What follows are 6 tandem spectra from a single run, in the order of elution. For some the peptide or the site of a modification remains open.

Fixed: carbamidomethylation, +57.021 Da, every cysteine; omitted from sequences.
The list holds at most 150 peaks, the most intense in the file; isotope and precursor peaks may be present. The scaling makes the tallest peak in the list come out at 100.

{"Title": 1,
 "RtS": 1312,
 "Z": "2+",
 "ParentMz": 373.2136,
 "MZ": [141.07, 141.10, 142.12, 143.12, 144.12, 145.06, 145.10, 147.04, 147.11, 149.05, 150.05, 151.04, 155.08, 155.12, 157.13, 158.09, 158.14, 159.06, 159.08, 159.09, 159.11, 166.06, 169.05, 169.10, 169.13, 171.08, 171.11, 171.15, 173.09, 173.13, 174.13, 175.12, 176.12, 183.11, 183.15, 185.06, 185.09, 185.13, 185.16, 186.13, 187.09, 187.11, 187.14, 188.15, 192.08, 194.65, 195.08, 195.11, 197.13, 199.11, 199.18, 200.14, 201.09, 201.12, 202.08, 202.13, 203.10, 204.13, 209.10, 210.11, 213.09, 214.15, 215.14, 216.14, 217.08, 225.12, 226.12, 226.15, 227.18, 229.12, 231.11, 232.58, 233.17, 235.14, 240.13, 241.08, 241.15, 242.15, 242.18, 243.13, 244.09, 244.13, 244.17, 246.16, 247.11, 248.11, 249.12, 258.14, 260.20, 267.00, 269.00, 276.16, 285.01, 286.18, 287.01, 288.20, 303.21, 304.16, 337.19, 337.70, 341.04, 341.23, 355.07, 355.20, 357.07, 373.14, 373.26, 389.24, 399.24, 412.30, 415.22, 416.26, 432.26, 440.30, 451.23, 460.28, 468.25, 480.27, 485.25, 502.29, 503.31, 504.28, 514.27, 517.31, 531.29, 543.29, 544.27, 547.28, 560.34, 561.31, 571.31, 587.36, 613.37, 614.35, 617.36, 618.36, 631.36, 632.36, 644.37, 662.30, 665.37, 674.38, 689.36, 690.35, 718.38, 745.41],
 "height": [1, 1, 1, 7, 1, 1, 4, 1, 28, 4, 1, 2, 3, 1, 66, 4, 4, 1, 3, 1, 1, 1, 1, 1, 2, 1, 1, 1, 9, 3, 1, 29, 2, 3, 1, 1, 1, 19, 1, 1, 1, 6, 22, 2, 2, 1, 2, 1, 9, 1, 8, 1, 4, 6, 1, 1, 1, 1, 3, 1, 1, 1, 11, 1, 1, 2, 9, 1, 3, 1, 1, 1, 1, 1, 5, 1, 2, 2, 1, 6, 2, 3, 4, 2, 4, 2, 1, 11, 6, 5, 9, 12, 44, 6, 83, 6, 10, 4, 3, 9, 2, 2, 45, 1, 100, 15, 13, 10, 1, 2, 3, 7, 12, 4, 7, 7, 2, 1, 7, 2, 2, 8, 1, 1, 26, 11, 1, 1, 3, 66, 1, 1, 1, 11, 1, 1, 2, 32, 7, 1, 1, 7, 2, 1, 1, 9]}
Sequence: AIGSQ[+0.9840]IR
Certainty: low
Explained peaks: {"157.13": "a2", "175.12": "y1", "185.13": "b2", "258.14": "internal IGS", "543.29": "y5-H2O", "337.70": "y6^2", "504.28": "y4", "674.38": "y6", "288.20": "y2", "240.13": "internal IGS-H2O", "158.14": "a2 iso1", "158.09": "y1-NH3", "244.13": "y4-NH3^2", "176.12": "y1 iso1", "242.15": "b3", "544.27": "y5-NH3", "399.24": "y3-H2O", "571.31": "b6", "214.15": "a3"}

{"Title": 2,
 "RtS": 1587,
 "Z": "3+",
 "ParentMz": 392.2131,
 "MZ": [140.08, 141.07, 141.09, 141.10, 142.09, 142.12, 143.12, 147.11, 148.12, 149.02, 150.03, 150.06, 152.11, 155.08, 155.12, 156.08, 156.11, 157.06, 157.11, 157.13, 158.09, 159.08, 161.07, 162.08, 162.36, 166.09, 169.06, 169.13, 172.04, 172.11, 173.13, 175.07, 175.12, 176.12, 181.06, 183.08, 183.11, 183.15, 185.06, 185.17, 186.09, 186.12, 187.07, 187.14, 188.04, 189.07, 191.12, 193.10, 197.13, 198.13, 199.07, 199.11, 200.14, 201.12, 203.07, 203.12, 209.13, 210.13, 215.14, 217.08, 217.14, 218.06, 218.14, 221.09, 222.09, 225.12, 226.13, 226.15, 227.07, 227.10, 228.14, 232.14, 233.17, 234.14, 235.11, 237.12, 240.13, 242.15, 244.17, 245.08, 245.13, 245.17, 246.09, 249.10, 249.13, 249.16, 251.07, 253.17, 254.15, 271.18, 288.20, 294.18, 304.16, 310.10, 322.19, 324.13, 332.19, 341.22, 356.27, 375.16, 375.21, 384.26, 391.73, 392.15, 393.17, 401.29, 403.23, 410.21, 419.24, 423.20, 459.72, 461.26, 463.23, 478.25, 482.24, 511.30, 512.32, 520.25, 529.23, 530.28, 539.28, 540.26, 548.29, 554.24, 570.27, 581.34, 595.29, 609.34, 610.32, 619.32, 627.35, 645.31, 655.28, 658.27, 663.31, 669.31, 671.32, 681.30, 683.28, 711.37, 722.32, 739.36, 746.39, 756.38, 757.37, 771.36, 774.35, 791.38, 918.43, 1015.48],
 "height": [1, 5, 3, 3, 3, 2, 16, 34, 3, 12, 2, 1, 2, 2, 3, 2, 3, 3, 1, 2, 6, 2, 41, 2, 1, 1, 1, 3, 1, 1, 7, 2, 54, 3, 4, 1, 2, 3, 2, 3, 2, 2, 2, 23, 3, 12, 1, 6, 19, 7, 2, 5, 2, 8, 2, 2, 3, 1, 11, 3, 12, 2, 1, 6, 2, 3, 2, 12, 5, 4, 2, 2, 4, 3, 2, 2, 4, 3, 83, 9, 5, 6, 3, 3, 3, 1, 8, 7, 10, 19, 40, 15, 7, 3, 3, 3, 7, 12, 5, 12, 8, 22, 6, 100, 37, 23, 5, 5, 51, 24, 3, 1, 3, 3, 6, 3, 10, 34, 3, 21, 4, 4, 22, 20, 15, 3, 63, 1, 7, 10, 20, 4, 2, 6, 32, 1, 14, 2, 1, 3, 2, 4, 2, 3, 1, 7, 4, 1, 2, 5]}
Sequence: K[+14.0157]QLQDEMLR
Certainty: high
Molecular formula: C49H87N15O16S
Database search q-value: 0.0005
Residues whose order the peaks leave open: K1-Q2
Explained peaks: {"175.12": "y1", "419.24": "y3", "288.20": "y2", "663.31": "y5", "384.26": "b3", "548.29": "y4", "530.28": "y4-H2O", "627.35": "b5", "271.18": "b2", "254.15": "b2-NH3", "512.32": "b4", "610.32": "b5-NH3", "253.17": "b2-H2O", "158.09": "y1-NH3", "356.27": "a3", "774.35": "y6-NH3", "645.31": "y5-H2O", "739.36": "b6-NH3", "756.38": "b6", "176.12": "y1 iso1", "609.34": "b5-H2O", "791.38": "y6", "157.11": "y1-H2O", "210.13": "y3^2"}

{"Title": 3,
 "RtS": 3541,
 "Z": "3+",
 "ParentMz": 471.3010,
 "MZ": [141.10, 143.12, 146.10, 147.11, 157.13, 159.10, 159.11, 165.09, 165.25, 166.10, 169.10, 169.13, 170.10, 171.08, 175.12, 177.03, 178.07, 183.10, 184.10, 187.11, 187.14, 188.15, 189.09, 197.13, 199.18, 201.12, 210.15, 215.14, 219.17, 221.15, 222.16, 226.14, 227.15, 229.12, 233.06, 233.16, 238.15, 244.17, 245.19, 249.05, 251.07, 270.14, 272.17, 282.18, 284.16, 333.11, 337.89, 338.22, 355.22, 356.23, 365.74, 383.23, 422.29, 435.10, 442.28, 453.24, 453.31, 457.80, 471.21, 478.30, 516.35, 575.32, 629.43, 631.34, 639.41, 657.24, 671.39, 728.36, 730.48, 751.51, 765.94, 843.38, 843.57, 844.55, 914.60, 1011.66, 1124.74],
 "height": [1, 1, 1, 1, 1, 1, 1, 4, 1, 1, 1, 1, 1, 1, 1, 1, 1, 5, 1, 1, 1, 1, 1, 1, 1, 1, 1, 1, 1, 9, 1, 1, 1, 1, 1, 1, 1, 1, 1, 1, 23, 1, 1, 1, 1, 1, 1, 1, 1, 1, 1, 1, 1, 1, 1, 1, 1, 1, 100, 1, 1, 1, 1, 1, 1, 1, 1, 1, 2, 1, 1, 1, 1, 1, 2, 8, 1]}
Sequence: VSTLPAITLK[+14.0157]LGGK
Certainty: moderate
Explained peaks: {"1011.66": "y10", "730.48": "y7", "914.60": "y9", "169.10": "b2-H2O", "843.57": "y8", "159.11": "a2", "187.11": "b2", "270.14": "b3-H2O", "282.18": "internal LPA", "147.11": "y1", "629.43": "y6", "1124.74": "y11", "516.35": "y5", "356.23": "y4-H2O", "422.29": "y8^2", "457.80": "y9^2", "170.10": "b2-H2O iso1", "365.74": "y7^2", "383.23": "b4-H2O"}

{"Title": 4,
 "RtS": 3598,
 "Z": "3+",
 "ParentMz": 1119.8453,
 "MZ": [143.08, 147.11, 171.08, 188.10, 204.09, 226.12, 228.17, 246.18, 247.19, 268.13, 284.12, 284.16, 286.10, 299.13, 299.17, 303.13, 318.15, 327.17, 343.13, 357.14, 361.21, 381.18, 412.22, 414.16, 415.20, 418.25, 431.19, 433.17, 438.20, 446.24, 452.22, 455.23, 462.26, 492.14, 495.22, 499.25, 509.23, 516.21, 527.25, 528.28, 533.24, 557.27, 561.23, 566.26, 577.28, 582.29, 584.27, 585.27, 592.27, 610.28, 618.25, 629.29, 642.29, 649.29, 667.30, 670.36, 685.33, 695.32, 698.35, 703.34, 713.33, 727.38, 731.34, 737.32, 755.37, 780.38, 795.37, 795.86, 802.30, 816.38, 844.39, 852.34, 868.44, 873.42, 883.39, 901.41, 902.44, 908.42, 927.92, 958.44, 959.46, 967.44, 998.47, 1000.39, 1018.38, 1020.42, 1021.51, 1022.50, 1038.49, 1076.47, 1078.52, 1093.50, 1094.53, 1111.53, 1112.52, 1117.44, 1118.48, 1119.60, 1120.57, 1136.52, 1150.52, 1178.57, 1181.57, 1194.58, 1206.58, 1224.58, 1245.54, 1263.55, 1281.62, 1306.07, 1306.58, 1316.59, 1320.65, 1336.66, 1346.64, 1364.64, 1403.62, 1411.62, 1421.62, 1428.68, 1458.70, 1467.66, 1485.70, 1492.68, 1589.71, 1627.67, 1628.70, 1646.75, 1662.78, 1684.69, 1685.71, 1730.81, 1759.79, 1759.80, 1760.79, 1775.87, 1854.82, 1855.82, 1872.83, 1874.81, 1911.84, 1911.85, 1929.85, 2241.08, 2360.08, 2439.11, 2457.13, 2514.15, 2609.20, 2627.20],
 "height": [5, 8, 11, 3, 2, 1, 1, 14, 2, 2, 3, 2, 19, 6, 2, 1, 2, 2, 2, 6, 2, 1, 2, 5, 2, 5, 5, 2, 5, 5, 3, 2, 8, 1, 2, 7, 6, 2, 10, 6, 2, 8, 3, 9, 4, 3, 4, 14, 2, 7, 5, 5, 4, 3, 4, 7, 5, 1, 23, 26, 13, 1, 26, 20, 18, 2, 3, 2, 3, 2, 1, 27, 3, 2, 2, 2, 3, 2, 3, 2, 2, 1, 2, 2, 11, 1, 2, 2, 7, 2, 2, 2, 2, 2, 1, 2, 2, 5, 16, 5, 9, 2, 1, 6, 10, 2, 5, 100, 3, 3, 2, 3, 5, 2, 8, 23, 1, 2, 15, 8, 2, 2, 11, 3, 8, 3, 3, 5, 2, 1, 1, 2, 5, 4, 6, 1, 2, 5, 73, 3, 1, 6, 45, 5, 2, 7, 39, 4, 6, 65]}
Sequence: GFP[+15.9949]GDAGLP[+15.9949]GPP[+15.9949]GFLGP[+15.9949]P[+15.9949]GPAGTP[+15.9949]GQIDCDTDVK
Certainty: moderate
Explained peaks: {"1263.55": "y11", "1872.83": "y18", "2627.20": "y26", "1929.85": "y19", "2457.13": "y24", "852.34": "y7", "703.34": "a8", "731.34": "b8", "737.32": "y6", "286.10": "internal P[+15.9949]GD", "1421.62": "y13", "585.27": "internal P[+15.9949]GPP[+15.9949]GF", "246.18": "y2", "713.33": "b8-H2O", "1485.70": "b16", "171.08": "internal P[+15.9949]G", "527.25": "internal P[+15.9949]GQID", "1150.52": "y10", "462.26": "y4", "1589.71": "y15", "147.11": "y1", "1428.68": "b15", "2439.11": "y24-H2O", "299.13": "internal P[+15.9949]GQ", "2609.20": "y26-H2O", "357.14": "internal P[+15.9949]GDA", "509.23": "internal P[+15.9949]P[+15.9949]GPAG", "1760.79": "y17 iso1", "1911.85": "y19-H2O", "1245.54": "y11-H2O", "438.20": "internal P[+15.9949]GPP[+15.9949]G", "1855.82": "y18-NH3", "1646.75": "y16", "143.08": "internal P[+15.9949]G-CO", "1759.79": "y17", "618.25": "b7", "2514.15": "y25", "577.28": "y5", "927.92": "y18-H2O^2", "561.23": "b6", "284.12": "internal GP[+15.9949]P[+15.9949]", "1492.68": "y14", "452.22": "internal P[+15.9949]P[+15.9949]GPA", "795.37": "y15^2", "361.21": "y3", "268.13": "internal P[+15.9949]GP", "2360.08": "y23", "415.20": "internal PP[+15.9949]GF", "901.41": "b10", "412.22": "internal P[+15.9949]GQI", "433.17": "internal FP[+15.9949]GD", "1076.47": "y9-NH3", "883.39": "b10-H2O", "318.15": "b3", "1854.82": "y18-H2O", "299.17": "internal GQI", "247.19": "y2 iso1", "533.24": "a6", "327.17": "internal PAGT", "492.14": "internal DCDT", "1403.62": "y13-H2O", "844.39": "b9", "228.17": "y2-H2O", "226.12": "internal GPA", "381.18": "internal P[+15.9949]GPP[+15.9949]"}

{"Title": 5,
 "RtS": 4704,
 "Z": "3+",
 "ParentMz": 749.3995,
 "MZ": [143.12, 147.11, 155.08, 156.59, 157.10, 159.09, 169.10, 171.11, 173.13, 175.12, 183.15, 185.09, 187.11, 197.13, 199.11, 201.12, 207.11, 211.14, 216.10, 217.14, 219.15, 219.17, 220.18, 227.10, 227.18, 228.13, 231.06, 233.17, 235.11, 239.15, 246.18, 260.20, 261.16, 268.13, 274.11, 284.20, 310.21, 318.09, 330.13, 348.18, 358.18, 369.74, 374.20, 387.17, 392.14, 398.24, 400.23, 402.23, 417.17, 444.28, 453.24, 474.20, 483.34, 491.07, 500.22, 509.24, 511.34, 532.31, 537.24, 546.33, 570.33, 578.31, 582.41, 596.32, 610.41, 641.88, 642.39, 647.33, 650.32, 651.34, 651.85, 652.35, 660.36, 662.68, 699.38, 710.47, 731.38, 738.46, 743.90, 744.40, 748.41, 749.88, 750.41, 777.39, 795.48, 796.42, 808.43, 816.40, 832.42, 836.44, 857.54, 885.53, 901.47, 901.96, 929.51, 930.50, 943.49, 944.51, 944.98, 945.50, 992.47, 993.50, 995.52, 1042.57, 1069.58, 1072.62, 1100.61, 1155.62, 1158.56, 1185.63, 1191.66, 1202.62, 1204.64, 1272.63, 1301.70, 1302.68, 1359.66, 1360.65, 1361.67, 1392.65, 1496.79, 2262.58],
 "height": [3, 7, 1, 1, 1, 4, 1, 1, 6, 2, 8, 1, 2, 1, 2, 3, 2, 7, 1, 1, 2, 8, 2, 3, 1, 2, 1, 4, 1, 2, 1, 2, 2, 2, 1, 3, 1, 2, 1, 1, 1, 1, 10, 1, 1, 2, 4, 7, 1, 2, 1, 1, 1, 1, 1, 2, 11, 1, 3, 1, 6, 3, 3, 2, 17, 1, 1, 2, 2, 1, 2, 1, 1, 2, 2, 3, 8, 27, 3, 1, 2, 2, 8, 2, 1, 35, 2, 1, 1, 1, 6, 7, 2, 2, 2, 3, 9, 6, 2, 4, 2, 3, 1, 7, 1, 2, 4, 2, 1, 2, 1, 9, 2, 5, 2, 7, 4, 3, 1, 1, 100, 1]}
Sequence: LFPSWEALFSGSEGPLKPGAR
Certainty: high
Molecular formula: C105H156N26O29
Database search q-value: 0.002
Cleavage: one end was not made by the enzyme
Residues whose order the peaks leave open: L1-F2, A7-L8, S10-E13, P15-K17, P18-A20
Explained peaks: {"738.46": "y7", "1302.68": "y13", "159.09": "imm(W)", "400.23": "y4", "233.17": "a2", "993.50": "y19^2", "578.31": "y12^2", "743.90": "y15^2", "261.16": "b2", "808.43": "y16^2", "175.12": "y1", "1155.62": "y12", "662.68": "y19^3", "944.98": "y18^2", "901.47": "y17^2", "651.85": "y13^2", "699.38": "y14-H2O^2", "398.24": "y8^2", "744.40": "y15^2 iso1", "795.48": "y8", "369.74": "y7^2"}

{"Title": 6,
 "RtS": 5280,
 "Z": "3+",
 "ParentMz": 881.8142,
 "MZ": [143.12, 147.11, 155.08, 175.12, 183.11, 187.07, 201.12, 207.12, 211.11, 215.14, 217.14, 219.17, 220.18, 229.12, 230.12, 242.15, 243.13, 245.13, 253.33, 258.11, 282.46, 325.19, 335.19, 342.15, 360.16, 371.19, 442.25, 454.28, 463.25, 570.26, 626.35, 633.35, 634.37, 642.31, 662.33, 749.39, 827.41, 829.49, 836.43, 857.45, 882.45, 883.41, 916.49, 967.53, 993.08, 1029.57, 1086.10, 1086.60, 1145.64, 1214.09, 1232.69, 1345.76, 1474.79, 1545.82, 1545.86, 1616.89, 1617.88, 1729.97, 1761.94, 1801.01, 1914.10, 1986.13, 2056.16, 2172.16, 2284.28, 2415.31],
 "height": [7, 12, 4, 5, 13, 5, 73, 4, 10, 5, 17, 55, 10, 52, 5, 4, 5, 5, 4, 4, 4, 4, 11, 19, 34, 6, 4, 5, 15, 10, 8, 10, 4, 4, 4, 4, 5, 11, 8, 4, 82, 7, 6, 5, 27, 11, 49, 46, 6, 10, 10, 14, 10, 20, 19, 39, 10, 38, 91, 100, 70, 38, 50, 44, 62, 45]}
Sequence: EVMLDAALALAAEISSK[+14.0157]SPVAVQSTK
Certainty: high
Molecular formula: C115H199N29O39S
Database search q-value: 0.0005
Residues whose order the peaks leave open: E1-V2, S16-K17, P19-V20, A21-V22, S24-T25
Explained peaks: {"1801.01": "y18", "201.12": "a2", "1914.10": "y19", "2284.28": "y23", "229.12": "b2", "2056.16": "y21", "1086.10": "y22^2", "1086.60": "y22^2 iso1", "2415.31": "y24", "1616.89": "y16", "1729.97": "y17", "360.16": "b3", "993.08": "y20^2", "342.15": "b3-H2O", "1545.86": "y15", "217.14": "internal ML-CO", "463.25": "y4", "1345.76": "y13", "147.11": "y1", "335.19": "y3", "829.49": "y8", "633.35": "y6", "211.11": "b2-H2O", "1474.79": "y14", "1232.69": "y12", "570.26": "b5-H2O", "916.49": "y9", "1145.64": "y11", "371.19": "internal LDAA", "245.13": "internal ML", "243.13": "internal EI", "230.12": "b2 iso1", "215.14": "internal EI-CO", "187.07": "internal DA", "258.11": "internal DAA"}

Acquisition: The sample analysed here came from Homo sapiens. Sample conditions: material: laser-microdissected glomeruli (FFPE kidney biopsy); clinical group: C3 glomerulonephritis. Proteins were cut into peptides with trypsin.